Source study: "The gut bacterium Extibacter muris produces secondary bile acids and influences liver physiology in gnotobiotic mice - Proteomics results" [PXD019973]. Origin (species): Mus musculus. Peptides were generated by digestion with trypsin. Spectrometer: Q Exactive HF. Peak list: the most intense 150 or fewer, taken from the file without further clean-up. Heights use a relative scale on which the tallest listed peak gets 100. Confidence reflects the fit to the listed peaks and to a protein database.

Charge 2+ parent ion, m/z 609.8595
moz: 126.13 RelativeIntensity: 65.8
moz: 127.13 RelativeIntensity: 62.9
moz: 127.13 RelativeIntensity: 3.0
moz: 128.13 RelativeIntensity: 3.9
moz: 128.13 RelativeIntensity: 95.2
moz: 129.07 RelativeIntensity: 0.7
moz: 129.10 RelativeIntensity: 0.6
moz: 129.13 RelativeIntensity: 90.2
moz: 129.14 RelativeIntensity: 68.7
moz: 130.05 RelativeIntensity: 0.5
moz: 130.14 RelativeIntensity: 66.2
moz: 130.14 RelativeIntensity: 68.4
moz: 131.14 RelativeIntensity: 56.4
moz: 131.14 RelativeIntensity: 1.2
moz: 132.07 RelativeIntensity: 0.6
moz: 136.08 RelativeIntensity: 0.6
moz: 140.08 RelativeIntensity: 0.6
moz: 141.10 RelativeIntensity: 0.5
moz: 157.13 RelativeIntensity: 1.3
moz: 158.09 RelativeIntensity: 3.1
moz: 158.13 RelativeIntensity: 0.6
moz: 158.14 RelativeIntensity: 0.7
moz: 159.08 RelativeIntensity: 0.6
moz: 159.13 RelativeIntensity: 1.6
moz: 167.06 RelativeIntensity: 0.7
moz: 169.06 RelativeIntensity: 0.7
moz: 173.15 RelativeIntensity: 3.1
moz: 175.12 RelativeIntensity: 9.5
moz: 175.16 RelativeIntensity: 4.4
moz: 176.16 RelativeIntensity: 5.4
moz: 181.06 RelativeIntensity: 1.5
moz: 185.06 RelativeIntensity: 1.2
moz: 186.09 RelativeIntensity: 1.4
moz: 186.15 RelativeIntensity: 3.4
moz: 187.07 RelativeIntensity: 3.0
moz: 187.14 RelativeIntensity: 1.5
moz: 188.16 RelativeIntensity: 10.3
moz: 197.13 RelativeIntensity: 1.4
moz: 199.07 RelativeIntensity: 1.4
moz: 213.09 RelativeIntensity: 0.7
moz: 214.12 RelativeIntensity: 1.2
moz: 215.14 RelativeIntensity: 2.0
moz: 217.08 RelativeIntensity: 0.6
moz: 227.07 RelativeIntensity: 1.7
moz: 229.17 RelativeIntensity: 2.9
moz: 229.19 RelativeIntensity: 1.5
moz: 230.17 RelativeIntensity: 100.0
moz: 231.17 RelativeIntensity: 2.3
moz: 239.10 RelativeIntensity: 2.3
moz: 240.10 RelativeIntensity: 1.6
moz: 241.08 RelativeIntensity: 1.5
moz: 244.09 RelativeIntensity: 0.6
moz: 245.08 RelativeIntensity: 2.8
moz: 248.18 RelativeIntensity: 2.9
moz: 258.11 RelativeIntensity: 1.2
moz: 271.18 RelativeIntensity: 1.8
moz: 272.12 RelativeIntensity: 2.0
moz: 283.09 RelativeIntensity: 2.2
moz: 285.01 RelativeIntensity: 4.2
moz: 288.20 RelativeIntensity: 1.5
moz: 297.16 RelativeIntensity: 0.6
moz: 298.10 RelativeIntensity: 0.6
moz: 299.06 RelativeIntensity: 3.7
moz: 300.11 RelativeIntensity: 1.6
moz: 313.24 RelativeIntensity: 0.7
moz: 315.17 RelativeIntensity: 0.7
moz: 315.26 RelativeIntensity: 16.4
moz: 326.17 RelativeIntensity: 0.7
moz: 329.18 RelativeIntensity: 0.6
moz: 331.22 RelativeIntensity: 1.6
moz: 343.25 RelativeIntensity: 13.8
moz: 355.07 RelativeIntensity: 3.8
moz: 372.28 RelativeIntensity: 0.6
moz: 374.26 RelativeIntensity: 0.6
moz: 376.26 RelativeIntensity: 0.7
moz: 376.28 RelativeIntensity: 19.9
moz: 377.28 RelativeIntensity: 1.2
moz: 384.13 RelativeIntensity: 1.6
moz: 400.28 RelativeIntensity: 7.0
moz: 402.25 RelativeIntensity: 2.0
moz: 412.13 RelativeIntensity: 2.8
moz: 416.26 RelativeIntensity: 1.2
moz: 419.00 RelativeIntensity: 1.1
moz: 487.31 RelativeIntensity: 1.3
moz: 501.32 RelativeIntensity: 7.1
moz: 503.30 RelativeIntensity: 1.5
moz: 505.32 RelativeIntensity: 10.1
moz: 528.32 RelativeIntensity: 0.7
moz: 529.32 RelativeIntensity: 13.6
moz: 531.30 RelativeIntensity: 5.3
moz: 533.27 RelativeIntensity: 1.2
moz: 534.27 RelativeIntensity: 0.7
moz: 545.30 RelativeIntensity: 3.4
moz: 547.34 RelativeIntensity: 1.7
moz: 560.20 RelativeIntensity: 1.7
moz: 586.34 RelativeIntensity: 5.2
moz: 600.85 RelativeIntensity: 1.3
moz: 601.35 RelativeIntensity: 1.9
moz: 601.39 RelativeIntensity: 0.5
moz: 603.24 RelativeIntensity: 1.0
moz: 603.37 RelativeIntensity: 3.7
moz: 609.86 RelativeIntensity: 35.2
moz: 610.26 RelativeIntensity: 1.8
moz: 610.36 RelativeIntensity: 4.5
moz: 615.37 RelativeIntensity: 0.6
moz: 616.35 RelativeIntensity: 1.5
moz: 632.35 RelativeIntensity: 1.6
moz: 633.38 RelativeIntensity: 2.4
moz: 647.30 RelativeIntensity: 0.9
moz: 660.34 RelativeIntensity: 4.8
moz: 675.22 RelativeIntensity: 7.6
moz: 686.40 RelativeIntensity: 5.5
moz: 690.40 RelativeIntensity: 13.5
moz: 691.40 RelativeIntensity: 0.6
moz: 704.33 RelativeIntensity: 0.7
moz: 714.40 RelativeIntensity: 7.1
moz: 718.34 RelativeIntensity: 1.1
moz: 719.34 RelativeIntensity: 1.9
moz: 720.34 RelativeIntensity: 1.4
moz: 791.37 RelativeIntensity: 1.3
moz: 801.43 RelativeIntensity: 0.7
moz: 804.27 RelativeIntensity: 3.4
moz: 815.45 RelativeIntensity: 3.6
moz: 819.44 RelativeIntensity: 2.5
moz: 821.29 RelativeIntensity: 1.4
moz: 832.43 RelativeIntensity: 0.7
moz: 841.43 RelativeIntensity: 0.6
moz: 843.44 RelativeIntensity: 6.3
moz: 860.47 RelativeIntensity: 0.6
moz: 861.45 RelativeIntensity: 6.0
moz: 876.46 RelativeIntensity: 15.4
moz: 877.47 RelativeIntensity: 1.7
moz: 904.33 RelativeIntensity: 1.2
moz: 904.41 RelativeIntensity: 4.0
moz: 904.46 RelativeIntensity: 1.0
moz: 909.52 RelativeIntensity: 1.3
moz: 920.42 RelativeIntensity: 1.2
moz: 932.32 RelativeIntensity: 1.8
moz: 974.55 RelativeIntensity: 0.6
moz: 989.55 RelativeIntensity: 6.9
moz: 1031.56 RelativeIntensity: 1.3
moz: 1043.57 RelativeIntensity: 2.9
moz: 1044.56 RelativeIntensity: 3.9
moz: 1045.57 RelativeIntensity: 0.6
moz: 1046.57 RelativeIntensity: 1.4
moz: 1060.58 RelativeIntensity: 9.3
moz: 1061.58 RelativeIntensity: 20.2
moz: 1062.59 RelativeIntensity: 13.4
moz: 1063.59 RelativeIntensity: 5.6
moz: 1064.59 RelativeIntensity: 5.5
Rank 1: (+229.16)-LGEGQEK(+229.16)
Est. probability: 0.99
Mods: a TMT 6/10/11-plex tag on the N-terminus and a TMT 6/10/11-plex tag on K7
Calculated monoisotopic mass: 1217.7021 Da
Bond coverage: 6 of 6
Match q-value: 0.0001
From protein: Perilipin-3 (Plin3, Q9DBG5)
Location: 294-300
Neutral mass: 1217.704 Da
Residues the ladder does not order: none
Peaks accounted for:
126.13 reporter
127.13 reporter
127.13 reporter
128.13 reporter
128.13 reporter
129.13 reporter
129.14 reporter
130.14 reporter
130.14 reporter
131.14 reporter
131.14 reporter
230.17 intact tag
231.17 intact tag+i
244.09 int. GEG
315.26 a(1)
343.25 b(1)
372.28 a(2)
376.28 y(1)
377.28 y(1)+i
400.28 b(2)
487.31 y(2)-H2O
501.32 a(3)
505.32 y(2)
529.32 b(3)
586.34 b(4)
600.85 p-H2O²⁺
601.35 p-NH3²⁺
609.86 p²⁺
610.36 p²⁺+i
615.37 y(3)-H2O
616.35 y(3)-NH3
633.38 y(3)
686.40 a(5)
690.40 y(4)
691.40 y(4)+i
714.40 b(5)
801.43 y(5)-H2O
815.45 a(6)
819.44 y(5)
843.44 b(6)
876.46 y(6)
877.47 y(6)+i